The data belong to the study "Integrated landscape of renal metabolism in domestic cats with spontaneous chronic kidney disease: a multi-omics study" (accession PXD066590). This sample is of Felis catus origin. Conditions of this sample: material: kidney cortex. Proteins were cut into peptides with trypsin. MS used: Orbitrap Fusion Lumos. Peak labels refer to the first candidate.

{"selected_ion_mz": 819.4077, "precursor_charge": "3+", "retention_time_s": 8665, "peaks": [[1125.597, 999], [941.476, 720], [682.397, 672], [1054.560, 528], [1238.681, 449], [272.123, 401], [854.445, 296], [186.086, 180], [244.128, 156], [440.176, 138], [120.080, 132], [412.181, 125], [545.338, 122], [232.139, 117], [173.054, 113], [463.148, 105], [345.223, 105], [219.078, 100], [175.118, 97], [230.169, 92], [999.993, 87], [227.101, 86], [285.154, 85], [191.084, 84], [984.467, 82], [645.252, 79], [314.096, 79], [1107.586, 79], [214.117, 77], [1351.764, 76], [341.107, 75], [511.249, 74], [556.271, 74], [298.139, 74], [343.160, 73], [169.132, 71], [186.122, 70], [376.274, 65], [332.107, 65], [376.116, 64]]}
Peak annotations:
mz,ion
173.054,b2
175.118,y1
186.086,internal-AN
186.122,internal-NV-CO
191.084,internal-SM-CO
214.117,internal-NV
219.078,internal-SM
232.139,y2
244.128,a3
272.123,b3
285.154,internal-VAN
314.096,internal-EDS-H2O
332.107,internal-EDS
343.160,b4
345.223,y3
376.116,internal-MED
440.176,b5-NH3
463.148,internal-SMED
545.338,y5
556.271,b6
682.397,y6
854.445,y8
941.476,y9
1054.560,y10
1107.586,y11-H2O
1125.597,y11
1238.681,y12
1351.764,y13
Rank 1: DGVANVSMEDSLIALSGDHSIIGR (99%)
Modifications: none
Molecular formula: C102H170N30O38S
Precursor mass error: -0.0 ppm
Share of listed intensity explained: 85%
Backbone bonds with an ion: 15 of 23
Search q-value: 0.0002
Stretches of unproven order: D1-G2, N5-V6, S7-S11, G17-D18, S20-I21